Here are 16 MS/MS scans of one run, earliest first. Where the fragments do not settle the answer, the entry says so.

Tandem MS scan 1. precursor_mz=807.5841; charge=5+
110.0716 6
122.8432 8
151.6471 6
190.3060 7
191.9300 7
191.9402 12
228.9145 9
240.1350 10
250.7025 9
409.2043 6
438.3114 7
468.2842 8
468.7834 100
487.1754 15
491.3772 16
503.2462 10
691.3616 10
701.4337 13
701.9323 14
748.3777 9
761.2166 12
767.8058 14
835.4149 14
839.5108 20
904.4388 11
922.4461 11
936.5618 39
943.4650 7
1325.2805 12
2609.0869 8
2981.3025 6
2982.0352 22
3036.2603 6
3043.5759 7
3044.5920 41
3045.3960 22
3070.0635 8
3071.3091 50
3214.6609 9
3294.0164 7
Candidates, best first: {"(+304.21)-DVGDGSST(+79.97)SSAGSGGS(+79.97)PDHHHHVPAALLPPGPHK(+304.21)": 0.15, "(+304.21)-DVGDGSSTS(+79.97)SAGSGGS(+79.97)PDHHHHVPAALLPPGPHK(+304.21)": 0.10, "(+304.21)-DVGDGSSTSS(+79.97)AGSGGS(+79.97)PDHHHHVPAALLPPGPHK(+304.21)": 0.05}
Fragment assignments (top candidate): 468.7834: y6^2 | 936.5618: y6 | 839.5108: y5 | 835.4149: b6 | 701.9323: y11^2 M+1 | 701.4337: y11^2 | 922.4461: b7 | 904.4388: b7-H2O | 691.3616: b4 | 240.1350: PAA internal | 748.3777: b5 | 110.0716: immonium H

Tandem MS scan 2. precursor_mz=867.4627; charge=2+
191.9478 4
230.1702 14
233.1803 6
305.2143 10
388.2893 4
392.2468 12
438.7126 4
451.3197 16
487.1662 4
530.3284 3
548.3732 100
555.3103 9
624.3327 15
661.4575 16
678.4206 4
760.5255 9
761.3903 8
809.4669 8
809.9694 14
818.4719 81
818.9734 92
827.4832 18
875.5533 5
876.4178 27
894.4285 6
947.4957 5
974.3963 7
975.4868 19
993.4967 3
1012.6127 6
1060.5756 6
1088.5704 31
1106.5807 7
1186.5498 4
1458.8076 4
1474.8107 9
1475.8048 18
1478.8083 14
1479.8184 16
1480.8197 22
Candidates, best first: {"(+304.21)-SYS(+79.97)HDVLPK(+304.21)": 0.99}
PTMs: a TMTpro tag on the N-terminus, phosphorylation on S3 and a TMTpro tag on K9
Chemical formula: C63[13C]14H123N14[15N]4O24P
Calculated mass: 1732.9046 Da
Matched intensity: 71%
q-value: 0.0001
Fragment assignments: 548.3732: y2 | 818.9734: precursor-H3PO4^2 M+1 | 818.4719: precursor-H3PO4^2 | 1088.5704: b7-H3PO4 | 876.4178: b5-H3PO4 | 975.4868: b6-H3PO4 | 661.4575: y3 | 451.3197: y1 | 624.3327: b3-H3PO4 | 392.2468: b1 | 305.2143: tag ion | 555.3103: b2 | 760.5255: y4 | 761.3903: b4-H3PO4 | 974.3963: b5 | 1012.6127: y6 | 875.5533: y5 | 438.7126: b5-H3PO4^2 | 1186.5498: b7

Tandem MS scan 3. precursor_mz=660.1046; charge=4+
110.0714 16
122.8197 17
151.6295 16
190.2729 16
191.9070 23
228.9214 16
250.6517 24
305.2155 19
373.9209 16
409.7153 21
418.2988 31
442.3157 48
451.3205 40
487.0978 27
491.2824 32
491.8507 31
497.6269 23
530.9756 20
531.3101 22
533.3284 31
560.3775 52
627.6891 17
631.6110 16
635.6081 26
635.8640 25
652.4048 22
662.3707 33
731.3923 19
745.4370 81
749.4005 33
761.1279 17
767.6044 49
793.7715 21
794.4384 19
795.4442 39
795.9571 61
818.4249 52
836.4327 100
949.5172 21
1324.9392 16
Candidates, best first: {"(+304.21)-IDESSLTGES(+79.97)DHVK(+304.21)K(+304.21)": 0.99}
PTMs: a TMTpro tag on the N-terminus, phosphorylation on S10, a TMTpro tag on K14 and a TMTpro tag on K15
Chemical formula: C92[13C]21H189N22[15N]6O40P
Calculated mass: 2636.3880 Da
Matched intensity: 63%
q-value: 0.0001
Fragment assignments: 836.4327: b5 | 745.4370: y8-H3PO4^2 | 795.9571: y9-H3PO4^2 | 560.3775: y4^2 | 818.4249: b5-H2O | 442.3157: y2^2 | 451.3205: y1 | 749.4005: b4 | 662.3707: b3 | 491.8507: y3^2 | 533.3284: b2 | 418.2988: b1 | 635.6081: precursor-H3PO4^4 | 635.8640: precursor-H3PO4^4 M+1 | 652.4048: y6-H3PO4^2 | 949.5172: b6 | 305.2155: tag ion | 731.3923: b4-H2O | 373.9209: y4^3 | 110.0714: immonium H

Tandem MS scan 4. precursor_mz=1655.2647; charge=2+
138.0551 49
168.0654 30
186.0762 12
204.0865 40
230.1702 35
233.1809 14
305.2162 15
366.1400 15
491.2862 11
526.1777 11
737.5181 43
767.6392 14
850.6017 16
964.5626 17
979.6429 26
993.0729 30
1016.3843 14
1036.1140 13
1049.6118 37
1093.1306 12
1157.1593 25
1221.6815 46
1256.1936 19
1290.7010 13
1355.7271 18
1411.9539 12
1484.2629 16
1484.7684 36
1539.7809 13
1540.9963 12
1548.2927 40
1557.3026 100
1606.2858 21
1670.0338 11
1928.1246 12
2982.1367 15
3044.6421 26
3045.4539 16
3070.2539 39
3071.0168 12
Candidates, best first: {"(+304.21)-K(+304.21)LEK(+304.21)EEEEGISQES(+79.97)S(+79.97)EEEQ": 0.90}
PTMs: a TMTpro tag on the N-terminus, a TMTpro tag on K1, a TMTpro tag on K4, phosphorylation on S14 and phosphorylation on S15
Chemical formula: C114[13C]21H222N26[15N]6O58P2
Calculated mass: 3308.5408 Da
Matched intensity: 35%
Fragment assignments: 1221.6815: b13^2 | 737.5181: b1 | 1049.6118: b10^2 | 993.0729: b9^2 | 979.6429: b3 | 1157.1593: b12^2 | 1606.2858: precursor-H3PO4^2 | 1256.1936: b14-H3PO4^2 | 850.6017: b2 | 305.2162: tag ion | 1411.9539: b4 | 1928.1246: b8 | 1093.1306: b11^2 | 1540.9963: b5 | 1670.0338: b6

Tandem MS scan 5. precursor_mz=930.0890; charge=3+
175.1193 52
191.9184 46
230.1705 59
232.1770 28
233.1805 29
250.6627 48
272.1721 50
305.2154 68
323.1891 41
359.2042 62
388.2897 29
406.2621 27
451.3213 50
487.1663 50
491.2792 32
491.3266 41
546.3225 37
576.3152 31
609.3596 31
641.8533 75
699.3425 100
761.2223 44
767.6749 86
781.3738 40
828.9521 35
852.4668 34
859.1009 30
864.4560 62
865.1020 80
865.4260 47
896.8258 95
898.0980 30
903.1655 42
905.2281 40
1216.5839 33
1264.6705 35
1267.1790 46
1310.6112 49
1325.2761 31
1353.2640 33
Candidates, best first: {"(+304.21)-TEMDK(+304.21)S(+79.97)PFNSPS(+79.97)PQDSPR": 0.85}
PTMs: a TMTpro tag on the N-terminus, a TMTpro tag on K5, phosphorylation on S6 and phosphorylation on S12
Chemical formula: C100[13C]14H182N26[15N]4O44P2S
Calculated mass: 2787.2473 Da
Matched intensity: 31%
Fragment assignments: 699.3425: y6 | 641.8533: b6-H3PO4^2 | 305.2154: tag ion | 359.2042: y3 | 864.4560: b10-H3PO4^2 | 175.1193: y1 | 272.1721: y2 | 1310.6112: y12-H3PO4 | 781.3738: b4 | 406.2621: b1

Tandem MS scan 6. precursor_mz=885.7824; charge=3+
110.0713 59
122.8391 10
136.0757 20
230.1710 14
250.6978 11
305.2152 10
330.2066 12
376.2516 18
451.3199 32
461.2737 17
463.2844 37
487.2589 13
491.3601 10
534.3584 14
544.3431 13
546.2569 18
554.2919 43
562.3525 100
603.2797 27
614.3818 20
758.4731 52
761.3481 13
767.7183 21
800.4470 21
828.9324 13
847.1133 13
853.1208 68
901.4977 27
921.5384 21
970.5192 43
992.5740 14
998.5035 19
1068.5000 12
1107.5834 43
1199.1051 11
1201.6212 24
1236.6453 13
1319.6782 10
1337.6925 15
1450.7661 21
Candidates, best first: {"(+304.21)-ASVPVYADETLHS(+79.97)TGEYK(+304.21)": 0.98}
PTMs: a TMTpro tag on the N-terminus, phosphorylation on S13 and a TMTpro tag on K18
Chemical formula: C103[13C]14H182N23[15N]4O40P
Calculated mass: 2654.3126 Da
Matched intensity: 78%
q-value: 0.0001
Fragment assignments: 562.3525: b3 | 853.1208: precursor-H3PO4^3 | 110.0713: immonium H | 758.4731: b5 | 554.2919: y7-H3PO4^2 | 970.5192: y6-H3PO4 | 463.2844: b2 | 451.3199: y1 | 901.4977: y5 | 603.2797: y7^2 | 800.4470: y4 | 921.5384: b6 | 1450.7661: b11 | 614.3818: y2 | 136.0757: immonium Y | 998.5035: y15-H3PO4^2 | 376.2516: b1 | 546.2569: PVYAD internal | 1337.6925: b10 | 992.5740: b7 | 534.3584: a3 | 1236.6453: b9 | 828.9324: b13-H3PO4^2 | 544.3431: b3-H2O | 1068.5000: y6 | 305.2152: tag ion | 1319.6782: b10-H2O

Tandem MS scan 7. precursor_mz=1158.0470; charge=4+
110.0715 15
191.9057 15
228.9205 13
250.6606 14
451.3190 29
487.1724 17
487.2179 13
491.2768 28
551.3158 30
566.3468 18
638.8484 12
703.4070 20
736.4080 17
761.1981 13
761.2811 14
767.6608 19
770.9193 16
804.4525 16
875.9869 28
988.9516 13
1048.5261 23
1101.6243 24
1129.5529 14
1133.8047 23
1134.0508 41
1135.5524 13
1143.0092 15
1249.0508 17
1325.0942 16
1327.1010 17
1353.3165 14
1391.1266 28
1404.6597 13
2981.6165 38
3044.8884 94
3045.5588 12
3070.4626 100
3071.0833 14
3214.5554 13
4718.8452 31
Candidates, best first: {"(+304.21)-EGGSLANDSPGDGYHSGAGYSPDGVEPIS(+79.97)PVSSPSLTHDK(+304.21)": 0.85}
PTMs: a TMTpro tag on the N-terminus, phosphorylation on S29 and a TMTpro tag on K40
Chemical formula: C183[13C]14H301N48[15N]4O74P
Calculated mass: 4628.1477 Da
Matched intensity: 36%
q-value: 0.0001
Fragment assignments: 551.3158: y7^2 | 451.3190: y1 | 1391.1266: b26^2 | 491.2768: b2 | 875.9869: y14-H3PO4^2 | 1101.6243: y7 | 1048.5261: b8 | 703.4070: y3 | 566.3468: y2 | 736.4080: y11^2 | 804.4525: y4 | 770.9193: y12-H3PO4^2 | 110.0715: immonium H | 1135.5524: b9 | 1404.6597: b12 | 988.9516: b18^2

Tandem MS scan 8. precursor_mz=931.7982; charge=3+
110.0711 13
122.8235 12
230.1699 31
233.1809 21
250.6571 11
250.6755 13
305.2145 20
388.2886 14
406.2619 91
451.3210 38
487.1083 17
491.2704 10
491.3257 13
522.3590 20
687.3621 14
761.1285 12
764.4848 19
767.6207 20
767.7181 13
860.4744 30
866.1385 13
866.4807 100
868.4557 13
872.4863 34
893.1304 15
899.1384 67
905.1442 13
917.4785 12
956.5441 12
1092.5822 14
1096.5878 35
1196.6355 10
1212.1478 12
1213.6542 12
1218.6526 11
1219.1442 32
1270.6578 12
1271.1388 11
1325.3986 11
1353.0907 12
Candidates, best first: {"(+304.21)-TPS(+79.97)DLESGK(+304.21)GS(+79.97)SDELAK(+304.21)": 0.35, "(+304.21)-TPS(+79.97)DLESGK(+304.21)GSS(+79.97)DELAK(+304.21)": 0.35, "(+304.21)-TPSDLES(+79.97)GK(+304.21)GS(+79.97)SDELAK(+304.21)": 0.05, "(+304.21)-TPSDLES(+79.97)GK(+304.21)GSS(+79.97)DELAK(+304.21)": 0.05}
Fragment assignments (top candidate): 406.2619: b1 | 899.1384: precursor-H3PO4^3 | 451.3210: y1 | 522.3590: y2 | 305.2145: tag ion | 764.4848: y4 | 1092.5822: y8-H3PO4 | 687.3621: b4-H3PO4

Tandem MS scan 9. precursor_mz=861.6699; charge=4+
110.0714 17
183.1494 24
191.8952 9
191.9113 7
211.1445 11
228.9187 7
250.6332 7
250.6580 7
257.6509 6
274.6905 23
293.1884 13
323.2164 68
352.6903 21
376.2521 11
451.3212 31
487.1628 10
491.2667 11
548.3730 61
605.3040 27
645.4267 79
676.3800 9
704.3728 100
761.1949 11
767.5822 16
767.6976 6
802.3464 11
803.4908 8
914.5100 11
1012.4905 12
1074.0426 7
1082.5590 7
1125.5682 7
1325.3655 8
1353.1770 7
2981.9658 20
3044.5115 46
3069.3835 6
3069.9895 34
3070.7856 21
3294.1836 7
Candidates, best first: {"(+304.21)-AC(+57.02)S(+79.97)VPLLGSSLDSEHS(+79.97)IHGGTAGTPPK(+304.21)": 0.20, "(+304.21)-AC(+57.02)S(+79.97)VPLLGS(+79.97)SLDSEHSIHGGTAGTPPK(+304.21)": 0.20, "(+304.21)-AC(+57.02)S(+79.97)VPLLGSSLDS(+79.97)EHSIHGGTAGTPPK(+304.21)": 0.20, "(+304.21)-AC(+57.02)S(+79.97)VPLLGSS(+79.97)LDSEHSIHGGTAGTPPK(+304.21)": 0.15}
Fragment assignments (top candidate): 704.3728: b4-H3PO4 | 645.4267: y3 | 323.2164: y3^2 | 548.3730: y2 | 451.3212: y1 | 605.3040: b3-H3PO4 | 183.1494: PL-CO internal | 274.6905: y2^2 | 110.0714: immonium H | 1012.4905: b6 | 914.5100: b6-H3PO4 | 211.1445: PL internal | 376.2521: b1 | 802.3464: b4 | 803.4908: y5 | 1125.5682: b7 | 1082.5590: y19-H3PO4^2

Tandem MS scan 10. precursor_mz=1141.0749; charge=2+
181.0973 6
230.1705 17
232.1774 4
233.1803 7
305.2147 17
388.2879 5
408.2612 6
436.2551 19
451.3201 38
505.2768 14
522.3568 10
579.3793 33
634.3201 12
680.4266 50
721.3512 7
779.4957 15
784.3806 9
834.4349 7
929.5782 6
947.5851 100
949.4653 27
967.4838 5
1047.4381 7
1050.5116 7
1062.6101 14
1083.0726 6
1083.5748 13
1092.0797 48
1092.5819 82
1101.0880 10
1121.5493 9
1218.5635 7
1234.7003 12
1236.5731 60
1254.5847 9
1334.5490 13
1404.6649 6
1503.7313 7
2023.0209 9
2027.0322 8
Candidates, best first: {"(+304.21)-MS(+79.97)ESLDTADPAVTGAK(+304.21)": 0.90, "(+304.21)-MSES(+79.97)LDTADPAVTGAK(+304.21)": 0.05}
PTMs: a TMTpro tag on the N-terminus, phosphorylation on S2 and a TMTpro tag on K16
Chemical formula: C81[13C]14H160N19[15N]4O36PS
Calculated mass: 2280.1206 Da
Matched intensity: 84%
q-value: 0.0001
Fragment assignments (top candidate): 947.5851: y7 | 1092.5819: precursor-H3PO4^2 M+1 | 1236.5731: b9-H3PO4 | 680.4266: y4 | 1092.0797: precursor-H3PO4^2 | 451.3201: y1 | 579.3793: y3 | 949.4653: b6-H3PO4 | 436.2551: b1 | 305.2147: tag ion | 779.4957: y5 | 505.2768: b2-H3PO4 | 1062.6101: y8 | 1334.5490: b9 | 634.3201: b3-H3PO4 | 1234.7003: y10 | 522.3568: y2 | 1121.5493: b8-H3PO4 | 721.3512: b4-H3PO4 | 1503.7313: b12-H3PO4 | 834.4349: b5-H3PO4 | 1047.4381: b6 | 1050.5116: b7-H3PO4 | 1404.6649: b11-H3PO4 | 929.5782: y7-H2O | 408.2612: a1

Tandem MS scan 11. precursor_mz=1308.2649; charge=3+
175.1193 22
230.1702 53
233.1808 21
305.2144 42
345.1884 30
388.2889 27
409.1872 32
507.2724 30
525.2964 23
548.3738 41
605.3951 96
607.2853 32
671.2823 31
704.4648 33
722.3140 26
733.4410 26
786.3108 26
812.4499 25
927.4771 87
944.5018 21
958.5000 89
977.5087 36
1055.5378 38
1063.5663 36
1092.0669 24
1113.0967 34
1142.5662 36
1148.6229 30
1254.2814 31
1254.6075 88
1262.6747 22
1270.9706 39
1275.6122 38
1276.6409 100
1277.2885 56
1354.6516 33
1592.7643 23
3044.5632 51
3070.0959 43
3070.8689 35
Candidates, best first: {"(+304.21)-GYSSLDQSPDEK(+304.21)PLVALDTDS(+79.97)DDDFDM(+15.99)SR": 0.75, "(+304.21)-GYSSLDQSPDEK(+304.21)PLVALDT(+79.97)DSDDDFDM(+15.99)SR": 0.25}
Fragment assignments (top candidate): 958.5000: b12^2 | 927.4771: b6 | 305.2144: tag ion | 1275.6122: precursor-H3PO4^3 | 1055.5378: b7 | 1142.5662: b8 | 1063.5663: b14^2 | 1113.0967: b15^2 | 1354.6516: b10 | 607.2853: y5-CH4SO | 409.1872: y3 | 671.2823: y5 | 345.1884: y3-CH4SO | 1148.6229: b16^2 | 722.3140: y6-CH4SO | 786.3108: y6 | 812.4499: b5 | 525.2964: b2 | 175.1193: y1 | 1262.6747: b18^2

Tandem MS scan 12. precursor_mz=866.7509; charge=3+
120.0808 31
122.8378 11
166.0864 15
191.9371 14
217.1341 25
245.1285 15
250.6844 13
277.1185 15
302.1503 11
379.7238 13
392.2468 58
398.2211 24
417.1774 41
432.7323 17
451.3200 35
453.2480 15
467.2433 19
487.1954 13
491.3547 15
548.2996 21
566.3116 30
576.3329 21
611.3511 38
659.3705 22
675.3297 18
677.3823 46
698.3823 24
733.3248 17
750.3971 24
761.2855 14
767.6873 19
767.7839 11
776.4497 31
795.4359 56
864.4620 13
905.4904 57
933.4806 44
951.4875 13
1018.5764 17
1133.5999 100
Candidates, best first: {"(+304.21)-SPSTVELDPFGDSS(+79.97)PSC(+57.02)K(+304.21)": 0.95}
PTMs: a TMTpro tag on the N-terminus, phosphorylation on S14, carbamidomethylation on C17 and a TMTpro tag on K18
Chemical formula: C96[13C]14H175N22[15N]4O41PS
Calculated mass: 2597.2217 Da
Matched intensity: 69%
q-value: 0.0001
Fragment assignments: 1133.5999: b8 | 392.2468: b1 | 905.4904: b6 | 795.4359: y4 | 677.3823: b4 | 417.1774: DPFG internal | 611.3511: y2 | 451.3200: y1 | 120.0808: immonium F | 776.4497: b5 | 217.1341: PF-CO internal | 698.3823: y3 | 398.2211: y4^2 | 659.3705: b4-H2O | 576.3329: b3 | 733.3248: y10^2 | 1018.5764: b7 | 432.7323: y5-H3PO4^2 | 245.1285: PF internal | 951.4875: y6-H3PO4 | 864.4620: y5-H3PO4 | 302.1503: PFG internal

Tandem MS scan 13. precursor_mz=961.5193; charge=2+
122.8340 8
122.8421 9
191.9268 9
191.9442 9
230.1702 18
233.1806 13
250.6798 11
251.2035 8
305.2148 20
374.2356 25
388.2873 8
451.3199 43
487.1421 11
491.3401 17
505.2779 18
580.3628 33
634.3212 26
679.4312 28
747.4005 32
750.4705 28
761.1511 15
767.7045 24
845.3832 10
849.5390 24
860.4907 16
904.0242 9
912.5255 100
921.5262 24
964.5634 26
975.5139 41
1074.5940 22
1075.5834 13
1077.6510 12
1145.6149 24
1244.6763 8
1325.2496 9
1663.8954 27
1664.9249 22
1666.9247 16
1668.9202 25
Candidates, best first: {"(+304.21)-S(+79.97)MELIDVAVEK(+304.21)": 0.99}
PTMs: a TMTpro tag on the N-terminus, phosphorylation on S1 and a TMTpro tag on K11
Chemical formula: C69[13C]14H143N14[15N]4O28PS
Calculated mass: 1921.0129 Da
Matched intensity: 60%
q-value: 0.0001
Fragment assignments: 912.5255: precursor-H3PO4^2 | 451.3199: y1 | 975.5139: b6-H3PO4 | 580.3628: y2 | 747.4005: b4-H3PO4 | 679.4312: y3 | 750.4705: y4 | 634.3212: b3-H3PO4 | 964.5634: y6 | 1145.6149: b8-H3PO4 | 849.5390: y5 | 1074.5940: b7-H3PO4 | 305.2148: tag ion | 505.2779: b2-H3PO4 | 860.4907: b5-H3PO4 | 1077.6510: y7 | 845.3832: b4

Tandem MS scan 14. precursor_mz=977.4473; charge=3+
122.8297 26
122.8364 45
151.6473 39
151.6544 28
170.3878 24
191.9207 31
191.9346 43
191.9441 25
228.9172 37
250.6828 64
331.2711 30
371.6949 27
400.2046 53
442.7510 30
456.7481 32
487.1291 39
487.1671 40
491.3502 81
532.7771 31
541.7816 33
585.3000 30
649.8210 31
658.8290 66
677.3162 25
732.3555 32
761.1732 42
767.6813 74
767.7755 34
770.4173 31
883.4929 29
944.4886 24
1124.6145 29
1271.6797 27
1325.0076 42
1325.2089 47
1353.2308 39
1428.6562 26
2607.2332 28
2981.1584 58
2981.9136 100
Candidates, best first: {"(+304.21)-NHEGGLS(+79.97)TSEFFASTLT(+79.97)LDNLGR": 0.35, "(+304.21)-NHEGGLST(+79.97)SEFFASTLT(+79.97)LDNLGR": 0.30, "(+304.21)-NHEGGLSTSEFFAS(+79.97)TLT(+79.97)LDNLGR": 0.05}
Fragment assignments (top candidate): 400.2046: b5^2 | 541.7816: b8-H3PO4^2 | 456.7481: b6^2 | 770.4173: y7-H3PO4 | 649.8210: b10-H3PO4^2 | 585.3000: b9-H3PO4^2 | 883.4929: y8-H3PO4 | 371.6949: b4^2

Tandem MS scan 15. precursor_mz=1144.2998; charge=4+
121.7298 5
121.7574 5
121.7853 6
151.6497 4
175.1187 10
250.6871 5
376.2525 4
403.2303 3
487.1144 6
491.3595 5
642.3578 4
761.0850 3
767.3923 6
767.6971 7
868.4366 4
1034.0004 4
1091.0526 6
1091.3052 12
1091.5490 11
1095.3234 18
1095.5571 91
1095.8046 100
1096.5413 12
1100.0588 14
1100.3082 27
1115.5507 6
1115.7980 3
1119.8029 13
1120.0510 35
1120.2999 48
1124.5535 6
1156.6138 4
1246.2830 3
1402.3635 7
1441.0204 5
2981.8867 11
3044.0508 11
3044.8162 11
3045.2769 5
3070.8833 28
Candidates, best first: {"(+304.21)-AFEDTADDAGELIEERPPFPAATAPLAQPERGS(+79.97)LGS(+79.97)LDR": 0.40, "(+304.21)-AFEDTADDAGELIEERPPFPAAT(+79.97)APLAQPERGSLGS(+79.97)LDR": 0.15}
Fragment assignments (top candidate): 1120.2999: precursor-H3PO4^4 M+2 | 1120.0510: precursor-H3PO4^4 M+1 | 1119.8029: precursor-H3PO4^4 | 175.1187: y1 | 767.3923: b4 | 642.3578: y6-H3PO4 | 376.2525: b1 | 868.4366: b5 | 1034.0004: b16^2 | 403.2303: y3

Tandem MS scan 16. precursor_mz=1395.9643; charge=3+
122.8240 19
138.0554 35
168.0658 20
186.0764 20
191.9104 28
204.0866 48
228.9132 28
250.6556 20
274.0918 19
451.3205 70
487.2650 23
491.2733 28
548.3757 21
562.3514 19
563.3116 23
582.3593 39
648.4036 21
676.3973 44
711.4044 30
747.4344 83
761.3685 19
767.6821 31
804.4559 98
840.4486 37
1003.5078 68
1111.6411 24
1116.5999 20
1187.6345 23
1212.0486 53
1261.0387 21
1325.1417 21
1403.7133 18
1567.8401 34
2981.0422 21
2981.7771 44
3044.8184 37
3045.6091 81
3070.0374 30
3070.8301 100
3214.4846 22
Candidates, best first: {"(+304.21)-SGGGLAGPPLGSGGPTPPAAADS(+79.97)DS(+79.97)EDSEAIYEEMK(+304.21)": 0.75}
Fragment assignments: 804.4559: b7 | 747.4344: b6 | 451.3205: y1 | 1003.5078: y5 | 676.3973: b5 | 582.3593: y2 | 840.4486: y4 | 1567.8401: b16 | 711.4044: y3 | 1111.6411: b10 | 1187.6345: y7 | 563.3116: b4 | 1261.0387: y20-H3PO4^2 | 648.4036: a5 | 1116.5999: y6 | 1403.7133: y9

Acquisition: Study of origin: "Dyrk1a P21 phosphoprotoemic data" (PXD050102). Species of origin: Mus musculus. Experimental condition: material: whole brain; time: postnatal day 21; extract: phosphopeptide immunoaffinity enrichment. enzyme=trypsin. How were the spectra acquired? On Orbitrap Fusion, using HCD.